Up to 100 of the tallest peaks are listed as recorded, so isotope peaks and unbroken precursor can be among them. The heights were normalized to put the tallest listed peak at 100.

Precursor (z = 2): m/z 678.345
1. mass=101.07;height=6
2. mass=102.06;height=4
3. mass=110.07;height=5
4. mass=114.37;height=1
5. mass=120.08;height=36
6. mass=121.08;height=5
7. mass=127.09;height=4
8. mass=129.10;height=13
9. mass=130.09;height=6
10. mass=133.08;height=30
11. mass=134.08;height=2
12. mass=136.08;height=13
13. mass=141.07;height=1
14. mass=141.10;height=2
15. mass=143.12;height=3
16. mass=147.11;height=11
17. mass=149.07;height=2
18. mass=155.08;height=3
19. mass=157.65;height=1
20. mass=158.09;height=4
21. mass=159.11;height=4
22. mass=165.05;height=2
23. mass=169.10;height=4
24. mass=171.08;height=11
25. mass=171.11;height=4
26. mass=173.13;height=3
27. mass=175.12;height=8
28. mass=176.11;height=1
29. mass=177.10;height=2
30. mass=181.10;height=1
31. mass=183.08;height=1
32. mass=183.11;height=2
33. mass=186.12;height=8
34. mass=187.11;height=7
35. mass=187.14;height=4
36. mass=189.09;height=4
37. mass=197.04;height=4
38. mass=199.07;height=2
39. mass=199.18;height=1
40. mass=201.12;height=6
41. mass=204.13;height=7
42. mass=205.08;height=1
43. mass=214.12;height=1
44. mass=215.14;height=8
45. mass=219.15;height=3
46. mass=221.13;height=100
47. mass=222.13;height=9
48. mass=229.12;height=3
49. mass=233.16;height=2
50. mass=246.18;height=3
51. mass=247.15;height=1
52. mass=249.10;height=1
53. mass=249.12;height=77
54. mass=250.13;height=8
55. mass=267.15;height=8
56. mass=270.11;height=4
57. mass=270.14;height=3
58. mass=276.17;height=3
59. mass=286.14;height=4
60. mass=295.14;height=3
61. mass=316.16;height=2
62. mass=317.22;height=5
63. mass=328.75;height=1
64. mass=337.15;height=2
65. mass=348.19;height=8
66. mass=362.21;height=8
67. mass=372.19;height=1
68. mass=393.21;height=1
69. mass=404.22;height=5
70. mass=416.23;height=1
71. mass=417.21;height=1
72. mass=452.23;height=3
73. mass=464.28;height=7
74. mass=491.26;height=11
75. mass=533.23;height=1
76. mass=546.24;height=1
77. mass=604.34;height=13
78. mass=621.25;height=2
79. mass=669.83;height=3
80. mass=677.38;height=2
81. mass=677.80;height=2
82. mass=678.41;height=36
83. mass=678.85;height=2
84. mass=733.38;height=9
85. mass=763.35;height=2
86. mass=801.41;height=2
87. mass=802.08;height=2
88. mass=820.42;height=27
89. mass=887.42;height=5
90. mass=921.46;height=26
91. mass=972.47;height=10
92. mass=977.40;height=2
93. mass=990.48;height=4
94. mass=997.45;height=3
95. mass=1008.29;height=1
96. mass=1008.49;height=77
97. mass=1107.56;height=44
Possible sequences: {"TFVSTSEISQTR": "secure, 99%"}
Share of listed intensity explained: 66% | Bonds covered: 10 of 11 | Source protein: Titin isoform X1 (ttn.1, A0AC58GHJ4) | Protein's organism: Danio rerio | Order taken from the database: T1-F2
Peaks accounted for:
y1	175.12
y2	276.17
y3	404.22
y4	491.26
y5	604.34
y6	733.38
y7	820.42
y8	921.46
y9	1008.49
y10	1107.56
b2	249.12
b3	348.19
y1-NH3	158.09
y8-H2O 2+	452.23
y9-H2O	990.48
b4-H2O	417.21
a2	221.13
precursor-NH3 2+	669.83
int(VS-CO)	159.11
int(VS-H2O)	169.10
int(ST-H2O)	171.08
int(IS-CO)	173.13
int(IS-H2O)	183.11
int(VS)	187.11
int(ST)	189.09
int(IS)	201.12
int(FV-CO)	219.15
int(FV)	247.15
imm. Q	101.07
imm. E	102.06
imm. F	120.08
imm. F isotope	121.08
a2 isotope	222.13
b2 isotope	250.13

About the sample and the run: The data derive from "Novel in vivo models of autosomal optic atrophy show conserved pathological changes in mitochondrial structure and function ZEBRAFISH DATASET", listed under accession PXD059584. The sample originates from Danio rerio. Experimental condition: material: larval heads. Cleaved with trypsin. Which instrument? Q Exactive. These are deconvoluted peaks, so an ion of higher charge, the precursor included, can appear at its 1+ m/z.